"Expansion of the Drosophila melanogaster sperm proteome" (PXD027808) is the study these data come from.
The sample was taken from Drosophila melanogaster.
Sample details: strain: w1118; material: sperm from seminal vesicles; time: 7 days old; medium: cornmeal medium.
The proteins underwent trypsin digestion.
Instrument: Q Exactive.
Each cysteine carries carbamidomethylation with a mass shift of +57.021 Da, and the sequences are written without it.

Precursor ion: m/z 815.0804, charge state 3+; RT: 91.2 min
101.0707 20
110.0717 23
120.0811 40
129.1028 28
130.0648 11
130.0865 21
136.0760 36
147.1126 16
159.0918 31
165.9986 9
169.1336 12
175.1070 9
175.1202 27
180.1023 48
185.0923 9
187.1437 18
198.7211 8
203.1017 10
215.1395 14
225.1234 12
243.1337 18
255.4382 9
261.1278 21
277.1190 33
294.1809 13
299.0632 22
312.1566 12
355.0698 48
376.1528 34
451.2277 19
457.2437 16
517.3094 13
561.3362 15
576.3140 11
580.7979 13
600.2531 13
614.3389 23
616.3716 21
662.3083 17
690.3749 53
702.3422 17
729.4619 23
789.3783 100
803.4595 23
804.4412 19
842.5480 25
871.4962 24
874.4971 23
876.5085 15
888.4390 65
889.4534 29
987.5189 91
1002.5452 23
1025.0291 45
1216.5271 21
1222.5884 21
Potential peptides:
#1 TTIDWFHEWPQQALESVSLR | good, 90%
Calculated monoisotopic mass: 2442.1968 Da; Mass error: +9.2 ppm; Explained intensity: 26%; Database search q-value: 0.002; From protein: Male fertility factor kl5 (kl-5, Q5LJN5); Location: 3048-3067
Interpreted peaks:
101.0707 20 imm. Q
110.0717 23 imm. H
120.0811 40 imm. F
129.1028 28 unknown
130.0648 11 unknown
130.0865 21 unknown
136.0760 36 unknown
147.1126 16 unknown
159.0918 31 imm. W
165.9986 9 unknown
169.1336 12 unknown
175.1070 9 a2
175.1202 27 y1
180.1023 48 unknown
185.0923 9 b2-H2O
187.1437 18 unknown
198.7211 8 unknown
203.1017 10 b2
215.1395 14 unknown
225.1234 12 unknown
243.1337 18 unknown
255.4382 9 unknown
261.1278 21 unknown
277.1190 33 unknown
294.1809 13 unknown
299.0632 22 unknown
312.1566 12 unknown
355.0698 48 unknown
376.1528 34 unknown
451.2277 19 unknown
457.2437 16 unknown
517.3094 13 unknown
561.3362 15 y5
576.3140 11 unknown
580.7979 13 unknown
600.2531 13 int(WFHE)
614.3389 23 y11++
616.3716 21 unknown
662.3083 17 unknown
690.3749 53 y6
702.3422 17 unknown
729.4619 23 unknown
789.3783 100 unknown
803.4595 23 y7
804.4412 19 unknown
842.5480 25 unknown
871.4962 24 unknown
874.4971 23 y8
876.5085 15 unknown
888.4390 65 unknown
889.4534 29 unknown
987.5189 91 unknown
1002.5452 23 y9
1025.0291 45 unknown
1216.5271 21 b9
1222.5884 21 unknown